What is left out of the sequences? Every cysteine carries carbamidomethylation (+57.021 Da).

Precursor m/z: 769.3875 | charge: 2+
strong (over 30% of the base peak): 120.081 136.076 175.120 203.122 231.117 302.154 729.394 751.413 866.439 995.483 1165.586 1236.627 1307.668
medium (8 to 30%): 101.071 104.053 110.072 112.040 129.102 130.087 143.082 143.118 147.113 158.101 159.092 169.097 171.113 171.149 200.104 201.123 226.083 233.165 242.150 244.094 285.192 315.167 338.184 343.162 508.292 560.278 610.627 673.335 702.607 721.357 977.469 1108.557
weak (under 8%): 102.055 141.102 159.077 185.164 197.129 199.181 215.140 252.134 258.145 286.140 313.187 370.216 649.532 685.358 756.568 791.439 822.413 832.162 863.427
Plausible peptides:
  MVAAGLEDGSVAVYR	firm, 99%
Modified residues: none; Error: -0.1 ppm; Bond coverage: 10 of 14; Organism: Trypanosoma brucei; Measured neutral mass: 1536.760 Da; Order taken from the database: M1-V2, G9-V11, A12-V13
Matched peaks:
- 102.055: E immonium
- 104.053: M immonium
- 136.076: Y immonium
- 143.082: internal-AA
- 143.118: internal-VA-CO
- 171.113: internal-VA
- 175.120: y1
- 200.104: internal-AAG
- 203.122: a2
- 231.117: b2
- 242.150: internal-VAA
- 258.145: internal-SVA
- 302.154: b3
- 313.187: internal-AAGL
- 315.167: internal-GSVA
- 338.184: y2
- 508.292: y4
- 751.413: y7
- 866.439: y8
- 977.469: y9-H2O
- 995.483: y9
- 1108.557: y10
- 1165.586: y11
- 1236.627: y12
- 1307.668: y13

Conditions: The sample was sourced from Trypanosoma brucei. Enzyme used for proteolysis: trypsin. Spectra from Q Exactive. Multiply charged fragments may be listed at their singly charged m/z, since the data were charge-deconvoluted.